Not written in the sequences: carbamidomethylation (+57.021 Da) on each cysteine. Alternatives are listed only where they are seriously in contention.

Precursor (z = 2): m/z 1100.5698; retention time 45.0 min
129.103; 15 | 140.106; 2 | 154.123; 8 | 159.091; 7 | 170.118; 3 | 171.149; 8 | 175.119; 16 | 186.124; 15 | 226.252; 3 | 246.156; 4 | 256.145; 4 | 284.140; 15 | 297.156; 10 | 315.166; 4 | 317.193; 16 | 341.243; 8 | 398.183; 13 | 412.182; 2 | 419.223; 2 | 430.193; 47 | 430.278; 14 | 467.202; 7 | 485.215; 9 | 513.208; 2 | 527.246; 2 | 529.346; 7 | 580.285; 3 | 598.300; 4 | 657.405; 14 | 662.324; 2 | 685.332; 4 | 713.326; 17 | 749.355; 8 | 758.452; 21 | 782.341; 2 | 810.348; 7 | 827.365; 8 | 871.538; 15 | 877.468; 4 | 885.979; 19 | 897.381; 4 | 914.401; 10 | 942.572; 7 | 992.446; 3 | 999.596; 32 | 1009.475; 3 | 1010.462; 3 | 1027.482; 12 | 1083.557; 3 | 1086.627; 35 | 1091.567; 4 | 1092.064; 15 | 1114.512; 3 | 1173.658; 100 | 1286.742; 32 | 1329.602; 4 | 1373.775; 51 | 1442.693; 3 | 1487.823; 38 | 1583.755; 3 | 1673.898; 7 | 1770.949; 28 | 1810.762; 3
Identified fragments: [(175.119, "y1 +R"), (246.156, "y2 +A"), (317.193, "y3 +A"), (430.278, "y4 +L"), (529.346, "y5 +V"), (657.405, "y7 +GA"), (758.452, "y8 +T"), (871.538, "y9 +L"), (942.572, "y10 +A"), (999.596, "y11 +G"), (1086.627, "y12 +S"), (1173.658, "y13 +S"), (1286.742, "y14 +I"), (1373.775, "y15 +S"), (1487.823, "y16 +N"), (1673.898, "y17 +W"), (1770.949, "y18 +P"), (885.979, "y18 2+"), (186.124, "b2 +GK"), (315.166, "b3 +E"), (430.193, "b4 +D"), (527.246, "b5 +P"), (713.326, "b6 +W"), (827.365, "b7 +N"), (914.401, "b8 +S"), (1027.482, "b9 +I"), (1114.512, "b10 +S"), (1329.602, "b13 +SGA"), (1442.693, "b14 +L"), (877.468, "y18-NH3 2+"), (297.156, "b3-H2O"), (412.182, "b4-H2O"), (810.348, "b7-NH3"), (897.381, "b8-NH3"), (1009.475, "b9-H2O"), (1010.462, "b9-NH3"), (685.332, "a6"), (1091.567, "prec-H2O 2+"), (1092.064, "prec-NH3 2+"), (256.145, "int. PW-CO"), (284.140, "int. PW"), (398.183, "int. PWN"), (485.215, "int. PWNS"), (513.208, "int. DPWN"), (598.300, "int. PWNSI"), (159.091, "immonium W")]
Top hit: GKEDPWNSISSGALTGAVLAAR
P(correct): 99%
Modifications: none; Calculated monoisotopic mass: 2199.1284 Da; Error: -1.5 ppm; Cleavages seen: 19 of 21; Protein match: Mitochondrial import inner membrane translocase subunit Tim17-B (Timm17b, Q9Z0V7); Organism: Mus musculus; Precursor neutral mass: 2199.125 Da

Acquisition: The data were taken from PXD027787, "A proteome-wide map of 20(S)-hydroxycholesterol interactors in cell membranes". The sample analysed here came from Mus musculus. Sample details: strain: NIH3T3; material: cell lysate; extract: biotinylated 20(S)-hydroxycholesterol probe pulldown. The peptides result from digestion with trypsin. MS2 fragmentation method: HCD.